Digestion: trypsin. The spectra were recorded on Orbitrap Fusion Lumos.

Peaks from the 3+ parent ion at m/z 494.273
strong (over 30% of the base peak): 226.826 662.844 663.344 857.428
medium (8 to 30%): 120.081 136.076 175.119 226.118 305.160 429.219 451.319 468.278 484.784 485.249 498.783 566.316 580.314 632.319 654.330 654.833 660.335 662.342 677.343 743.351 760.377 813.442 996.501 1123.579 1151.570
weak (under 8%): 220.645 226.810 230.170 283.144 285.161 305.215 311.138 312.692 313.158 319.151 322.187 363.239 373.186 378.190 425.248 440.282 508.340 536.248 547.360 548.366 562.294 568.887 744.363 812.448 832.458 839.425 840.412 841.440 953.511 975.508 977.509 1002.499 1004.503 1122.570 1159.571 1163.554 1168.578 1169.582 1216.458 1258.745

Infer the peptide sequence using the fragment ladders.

The precursor is at m/z 494.273, its charge is 3+, and its neutral mass is 1479.797 Da.

We read the y series from the C-terminus, starting from water plus a proton (19.018):
y1 175.119: +156.101 = R
y2 322.187: +147.068 = F
y3 485.249: +163.062 = Y
y4 632.319: +147.070 = F
y5 760.377: +128.058 = Q
y6 857.428: +97.051 = P
Subtracting the last y ion from MH+: 623.38 = a mass that would fit R + Y, after taking off the terminal +304.21

So far the sequence reads (623.38 Da)PQFYFR, with masses in place of the unread parts.

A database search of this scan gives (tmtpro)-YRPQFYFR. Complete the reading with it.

623.38 = (tmtpro)-YR (calculated 623.372)
Its calculated mass is 1479.795 Da, and the precursor gives 1479.797.

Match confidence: near certain
Peak identities: F immonium = 120.081, Y immonium = 136.076, y1 = 175.119, y2-NH3 = 305.160, intact tag = 305.215, b2(2+) = 312.692, y2 = 322.187, PQF internal = 373.186, b4(2+) = 425.248, y6(2+) = 429.219, a1 = 440.282, b1 = 468.278, y3 = 485.249, b5(2+) = 498.783, PQFY internal = 536.248, b6(2+) = 580.314, y4 = 632.319, y5-NH3 = 743.351, y5 = 760.377, b4-NH3 = 832.458, y6 = 857.428, y7-NH3 = 996.501